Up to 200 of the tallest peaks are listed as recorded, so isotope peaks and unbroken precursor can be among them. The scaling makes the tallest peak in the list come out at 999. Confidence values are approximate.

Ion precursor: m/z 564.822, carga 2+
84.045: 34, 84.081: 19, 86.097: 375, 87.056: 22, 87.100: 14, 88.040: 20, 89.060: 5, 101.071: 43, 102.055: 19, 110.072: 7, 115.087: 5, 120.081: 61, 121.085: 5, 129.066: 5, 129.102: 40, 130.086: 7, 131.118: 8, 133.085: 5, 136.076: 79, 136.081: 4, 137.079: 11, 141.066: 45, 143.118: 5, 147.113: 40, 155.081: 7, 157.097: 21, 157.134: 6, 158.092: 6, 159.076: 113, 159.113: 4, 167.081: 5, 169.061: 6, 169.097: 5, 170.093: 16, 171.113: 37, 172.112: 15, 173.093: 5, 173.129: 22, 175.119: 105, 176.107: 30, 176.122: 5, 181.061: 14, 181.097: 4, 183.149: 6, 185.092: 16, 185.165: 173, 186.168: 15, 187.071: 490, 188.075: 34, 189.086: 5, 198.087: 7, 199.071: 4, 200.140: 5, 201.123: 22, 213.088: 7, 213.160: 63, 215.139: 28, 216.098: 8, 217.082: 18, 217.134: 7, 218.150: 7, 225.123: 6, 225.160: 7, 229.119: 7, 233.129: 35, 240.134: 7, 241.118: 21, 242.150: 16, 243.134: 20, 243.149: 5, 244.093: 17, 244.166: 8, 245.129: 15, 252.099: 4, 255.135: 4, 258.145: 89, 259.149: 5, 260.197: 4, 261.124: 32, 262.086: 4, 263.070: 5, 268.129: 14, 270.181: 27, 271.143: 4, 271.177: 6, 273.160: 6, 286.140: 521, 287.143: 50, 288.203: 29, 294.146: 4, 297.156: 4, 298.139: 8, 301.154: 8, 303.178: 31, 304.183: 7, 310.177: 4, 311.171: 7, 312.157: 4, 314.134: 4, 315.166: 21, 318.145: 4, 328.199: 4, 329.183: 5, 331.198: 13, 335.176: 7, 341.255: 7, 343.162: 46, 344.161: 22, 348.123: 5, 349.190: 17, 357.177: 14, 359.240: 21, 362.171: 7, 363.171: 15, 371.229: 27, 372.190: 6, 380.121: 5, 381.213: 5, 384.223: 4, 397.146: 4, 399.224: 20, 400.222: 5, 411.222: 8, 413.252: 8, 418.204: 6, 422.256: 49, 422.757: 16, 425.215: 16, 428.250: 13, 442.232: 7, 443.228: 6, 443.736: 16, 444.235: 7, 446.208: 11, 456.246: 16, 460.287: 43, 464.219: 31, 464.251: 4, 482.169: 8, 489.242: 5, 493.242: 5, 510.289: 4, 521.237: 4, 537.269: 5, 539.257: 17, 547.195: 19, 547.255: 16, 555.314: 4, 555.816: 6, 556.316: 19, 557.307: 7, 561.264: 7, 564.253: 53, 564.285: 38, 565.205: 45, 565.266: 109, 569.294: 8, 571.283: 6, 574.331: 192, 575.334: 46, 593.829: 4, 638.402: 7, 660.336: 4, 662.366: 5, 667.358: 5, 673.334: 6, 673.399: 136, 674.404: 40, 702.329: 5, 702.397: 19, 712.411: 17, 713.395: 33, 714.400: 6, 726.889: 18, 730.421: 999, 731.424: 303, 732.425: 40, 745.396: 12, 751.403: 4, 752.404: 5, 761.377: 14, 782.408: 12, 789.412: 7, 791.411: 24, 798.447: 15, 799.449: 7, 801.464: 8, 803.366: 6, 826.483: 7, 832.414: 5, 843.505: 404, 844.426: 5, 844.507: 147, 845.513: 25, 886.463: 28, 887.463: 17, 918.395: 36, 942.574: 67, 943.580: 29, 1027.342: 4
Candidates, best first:
1) GEVIGVNTAIR (confidence 0.99)
Molecular formula: C48H85N15O16; Calculated monoisotopic mass: 1127.6299 Da; Matched intensity: 74%; Cleavages seen: 9 of 10; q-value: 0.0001; Protein: Putative serine protease HhoB (hhoB, P73940); Protein positions: 267-277; Taxon: Synechocystis sp.; Neutral mass: 1127.629 Da
Peak assignments:
- 175.119: y1
- 288.203: y2
- 359.240: y3
- 460.287: y4
- 574.331: y5
- 673.399: y6
- 730.421: y7
- 843.505: y8
- 422.256: y8++
- 942.574: y9
- 187.071: b2
- 286.140: b3
- 399.224: b4
- 456.246: b5
- 555.314: b6
- 158.092: y1-NH3
- 271.177: y2-NH3
- 557.307: y5-NH3
- 328.199: y6-H2O++
- 712.411: y7-H2O
- 713.395: y7-NH3
- 826.483: y8-NH3
- 413.252: y8-H2O++
- 169.061: b2-H2O
- 268.129: b3-H2O
- 381.213: b4-H2O
- 159.076: a2
- 258.145: a3
- 371.229: a4
- 428.250: a5
- 555.816: p-H2O++
- 129.102: internal GV-CO
- 143.118: internal IG-CO
- 155.081: internal TA-H2O
- 157.097: internal GV
- 171.113: internal IG
- 173.093: internal TA
- 185.165: internal VI-CO
- 198.087: internal NT-H2O
- 201.123: internal EV-CO
- 213.160: internal VI
- 216.098: internal NT
- 229.119: internal EV
- 270.181: internal VIG
- 271.143: internal GVN
- 297.156: internal VNT-H2O
- 315.166: internal VNT
- 372.190: internal GVNT
- 384.223: internal IGVN
- 400.222: internal NTAI
- 84.045: E-H2O immonium
- 86.097: L/I immonium
- 87.056: N immonium
- 102.055: E immonium
- 87.100: L/I immonium 13C
- 176.122: y1 13C
- 186.168: internal VI-CO 13C
- 188.075: b2 13C
- 259.149: a3 13C
- 287.143: b3 13C
- 422.757: y8++ 13C
- 575.334: y5 13C
- 674.404: y6 13C
- 714.400: y7-NH3 13C
- 731.424: y7 13C
- 732.425: y7 13C2
- 844.507: y8 13C
- 845.513: y8 13C2
- 943.580: y9 13C

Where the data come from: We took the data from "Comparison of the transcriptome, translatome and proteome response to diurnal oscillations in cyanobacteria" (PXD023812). Sample origin: Synechocystis sp. PCC 6803 substr. GT-I. Recorded for this sample: strain: PCC 6803 substrain GT-I; material: cells; medium: BG-11; setting: turbidostat photobioreactor, artificial day-night light regime, 7% CO2. The proteins underwent trypsin digestion. The fragmentation method was HCD, and the measurements were made on Q Exactive HF.